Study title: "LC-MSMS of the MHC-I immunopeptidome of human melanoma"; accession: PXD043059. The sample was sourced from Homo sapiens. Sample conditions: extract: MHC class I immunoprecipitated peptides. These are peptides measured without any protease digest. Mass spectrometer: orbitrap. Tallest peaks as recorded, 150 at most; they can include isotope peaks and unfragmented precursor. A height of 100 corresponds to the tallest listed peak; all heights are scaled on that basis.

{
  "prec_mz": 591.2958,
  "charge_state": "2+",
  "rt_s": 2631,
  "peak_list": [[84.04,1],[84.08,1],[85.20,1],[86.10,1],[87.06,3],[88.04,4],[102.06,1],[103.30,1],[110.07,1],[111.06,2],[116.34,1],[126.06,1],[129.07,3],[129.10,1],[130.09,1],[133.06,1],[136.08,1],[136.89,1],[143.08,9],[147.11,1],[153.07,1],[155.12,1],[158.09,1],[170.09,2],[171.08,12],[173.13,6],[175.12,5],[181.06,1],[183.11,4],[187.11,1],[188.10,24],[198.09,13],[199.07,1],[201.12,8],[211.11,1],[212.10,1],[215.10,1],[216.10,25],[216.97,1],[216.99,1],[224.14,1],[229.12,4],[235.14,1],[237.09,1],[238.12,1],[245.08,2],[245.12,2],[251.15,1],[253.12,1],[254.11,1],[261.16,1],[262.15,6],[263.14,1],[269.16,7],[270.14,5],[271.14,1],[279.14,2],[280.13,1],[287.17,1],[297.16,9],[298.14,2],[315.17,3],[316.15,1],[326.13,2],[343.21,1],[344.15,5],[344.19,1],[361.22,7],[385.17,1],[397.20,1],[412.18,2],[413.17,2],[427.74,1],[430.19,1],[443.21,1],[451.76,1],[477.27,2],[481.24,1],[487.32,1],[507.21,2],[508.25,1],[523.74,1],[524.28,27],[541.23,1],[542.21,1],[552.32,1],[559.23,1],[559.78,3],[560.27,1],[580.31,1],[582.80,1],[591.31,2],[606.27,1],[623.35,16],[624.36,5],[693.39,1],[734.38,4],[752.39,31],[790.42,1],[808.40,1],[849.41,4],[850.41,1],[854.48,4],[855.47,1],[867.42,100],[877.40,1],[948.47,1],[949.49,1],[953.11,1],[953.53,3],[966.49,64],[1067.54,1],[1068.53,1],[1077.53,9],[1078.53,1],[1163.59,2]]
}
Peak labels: 84.04 imm(E-H2O), 87.06 a1, 88.04 imm(D), 102.06 imm(E), 136.08 imm(Y), 158.09 y1-NH3, 173.13 int. TV-CO, 175.12 y1, 183.11 int. TV-H2O, 187.11 int. VS, 188.10 a2, 198.09 b2-H2O, 199.07 b2-NH3, 201.12 int. TV, 211.11 int. EV-H2O, 215.10 int. VD, 216.10 b2, 229.12 int. EV, 235.14 int. VY-CO, 245.08 int. DE, 245.12 y2-NH3, 262.15 y2, 263.14 int. VY, 287.17 a3, 297.16 b3-H2O, 315.17 b3, 316.15 int. TVD, 326.13 int. VDE-H2O, 343.21 y3-H2O, 344.15 int. VDE, 344.19 y3-NH3, 361.22 y3, 412.18 b4-H2O, 413.17 b4-NH3, 430.19 b4, 443.21 int. VDEV, 507.21 int. DEVY, 524.28 y4, 541.23 b5-H2O, 542.21 b5-NH3, 559.23 b5, 623.35 y5, 734.38 y6-H2O, 752.39 y6, 849.41 y7-H2O, 850.41 y7-H2O isotope, 867.42 y7, 948.47 y8-H2O, 966.49 y8, 1067.54 y9
Potential peptides:
1. NTVDEVYVSR [0.99]
Mods: none | Elemental formula: C50H80N14O19 | Matched intensity: 80% | Cleavages seen: 9 of 9 | Protein match: Signal transducer and activator of transcription 2 (STAT2, P52630) | Precursor neutral mass: 1180.577 Da